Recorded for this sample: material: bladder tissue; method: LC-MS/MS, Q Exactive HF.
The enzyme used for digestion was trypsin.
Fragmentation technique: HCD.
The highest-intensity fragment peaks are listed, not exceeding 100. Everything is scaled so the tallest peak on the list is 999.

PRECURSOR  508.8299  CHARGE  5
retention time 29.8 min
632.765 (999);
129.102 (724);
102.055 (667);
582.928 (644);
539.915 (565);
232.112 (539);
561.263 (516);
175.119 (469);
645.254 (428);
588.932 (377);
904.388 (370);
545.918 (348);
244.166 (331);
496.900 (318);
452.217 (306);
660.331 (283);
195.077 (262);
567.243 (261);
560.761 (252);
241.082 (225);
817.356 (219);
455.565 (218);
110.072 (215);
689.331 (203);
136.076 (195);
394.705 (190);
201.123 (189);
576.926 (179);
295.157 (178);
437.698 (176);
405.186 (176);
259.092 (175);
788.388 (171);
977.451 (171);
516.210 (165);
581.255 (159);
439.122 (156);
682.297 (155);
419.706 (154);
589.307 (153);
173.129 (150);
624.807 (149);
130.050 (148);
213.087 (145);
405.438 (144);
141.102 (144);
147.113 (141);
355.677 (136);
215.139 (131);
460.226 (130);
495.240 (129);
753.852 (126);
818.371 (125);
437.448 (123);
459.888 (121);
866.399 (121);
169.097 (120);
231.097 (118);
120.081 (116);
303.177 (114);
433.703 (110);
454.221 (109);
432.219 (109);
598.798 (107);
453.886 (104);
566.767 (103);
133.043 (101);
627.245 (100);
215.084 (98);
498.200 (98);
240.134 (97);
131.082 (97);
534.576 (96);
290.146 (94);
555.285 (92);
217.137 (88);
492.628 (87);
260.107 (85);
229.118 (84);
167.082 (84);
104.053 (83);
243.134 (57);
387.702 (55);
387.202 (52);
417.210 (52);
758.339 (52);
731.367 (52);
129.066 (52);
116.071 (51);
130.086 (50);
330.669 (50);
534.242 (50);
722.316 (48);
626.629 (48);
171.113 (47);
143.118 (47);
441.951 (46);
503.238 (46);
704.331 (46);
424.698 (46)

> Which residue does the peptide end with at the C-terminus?
Arginine (R)

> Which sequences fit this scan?
EM(+15.99)KEELEEEEKMREDGGGKDR - 99%

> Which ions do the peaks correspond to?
{"a1": 102.055, "immonium M": 104.053, "y1": 175.119, "b2-CH4SO": 213.087, "y2": 290.146, "y6++": 295.157, "b3": 405.186, "y12+++": 459.888, "y12+++ isotope": 460.226, "y9++": 495.240, "b4-H2O": 516.210, "y14+++": 545.918, "y10++": 560.761, "y15+++": 588.932, "y6": 589.307, "y11++": 624.807, "y16+++": 626.629, "b5-H2O": 645.254, "y12++": 689.331, "y7": 704.331, "y13++": 753.852, "b6-H2O": 758.339, "y14++": 818.371}

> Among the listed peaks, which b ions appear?
b3.

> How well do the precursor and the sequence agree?
Computed m/z 508.8306, giving -1.4 ppm error.